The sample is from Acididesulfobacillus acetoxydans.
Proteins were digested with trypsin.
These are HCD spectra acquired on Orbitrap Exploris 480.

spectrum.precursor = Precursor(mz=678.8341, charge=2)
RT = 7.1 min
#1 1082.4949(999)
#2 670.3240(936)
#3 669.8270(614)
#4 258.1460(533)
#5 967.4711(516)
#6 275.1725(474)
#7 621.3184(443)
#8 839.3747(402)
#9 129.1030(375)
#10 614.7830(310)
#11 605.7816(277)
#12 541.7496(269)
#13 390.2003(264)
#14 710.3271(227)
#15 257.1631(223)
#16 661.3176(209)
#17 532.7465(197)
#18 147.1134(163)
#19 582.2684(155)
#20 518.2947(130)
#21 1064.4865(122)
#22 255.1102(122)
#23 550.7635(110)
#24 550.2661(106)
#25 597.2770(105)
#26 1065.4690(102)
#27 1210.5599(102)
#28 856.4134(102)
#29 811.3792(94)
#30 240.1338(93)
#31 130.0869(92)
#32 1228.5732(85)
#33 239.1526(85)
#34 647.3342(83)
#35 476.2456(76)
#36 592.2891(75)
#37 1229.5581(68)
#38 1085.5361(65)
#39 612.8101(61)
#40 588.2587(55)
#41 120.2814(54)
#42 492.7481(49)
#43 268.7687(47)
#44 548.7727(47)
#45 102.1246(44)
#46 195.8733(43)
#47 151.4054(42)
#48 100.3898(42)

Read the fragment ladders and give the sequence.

The precursor ion at m/z 678.8341 carries charge 2+, so its neutral mass is 1355.654 Da.

y ladder (C-terminus first), start = water + proton (19.018):
y1 147.1134: +128.0956 = K
y2 275.1725: +128.0591 = Q
y3 390.2003: +115.0278 = D
y4 518.2947: +128.0944 = K
y5 647.3342: +129.0395 = E
y? 1085.5361: +438.2019 = residues not identified by this step
Taking the last y ion from MH+ leaves 271.12 = a gap (could be D + R, in either order)

b ladder as read from the N-terminus, with a proton (1.007) as the base:
b? 582.2684: +581.2611 = residues not identified by this step
b? 710.3271: +128.0587 = Q
b? 839.3747: +129.0476 = E
b? 967.4711: +128.0964 = K
b? 1082.4949: +115.0238 = D
b? 1210.5599: +128.0650 = Q
Delta mass, final b ion to full peptide (MH+ minus water): 128.09 = K

Across the two ladders, b 582.2684 to the complement of y 1085.5361: 310.14 = a gap (could be F + Y, in either order)

These steps get as far as <gap 271.12><gap 310.14>QEKDQK, leaving the gaps open.

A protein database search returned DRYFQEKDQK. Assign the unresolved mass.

Gap 271.12 -> DR (271.128)
Gap 310.14 -> YF (310.132)
Calculated mass 1355.647 Da; observed 1355.654 Da.

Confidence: 99%
Identified fragments: 1082.4949 is b8 | 670.3240 is prec-NH3^2 | 669.8270 is prec-H2O^2 | 258.1460 is y2-NH3 | 967.4711 is b7 | 275.1725 is y2 | 621.3184 is y9^2 | 839.3747 is b6 | 129.1030 is y1-H2O | 605.7816 is b9^2 | 541.7496 is b8^2 | 390.2003 is y3 | 710.3271 is b5 | 257.1631 is y2-H2O | 532.7465 is b8-H2O^2 | 147.1134 is y1 | 582.2684 is b4 | 518.2947 is y4 | 1064.4865 is b8-H2O | 255.1102 is b2-NH3 | 1065.4690 is b8-NH3 | 1210.5599 is b9 | 811.3792 is a6 | 130.0869 is y1-NH3 | 647.3342 is y5 | 1085.5361 is y8 | 612.8101 is y9-NH3^2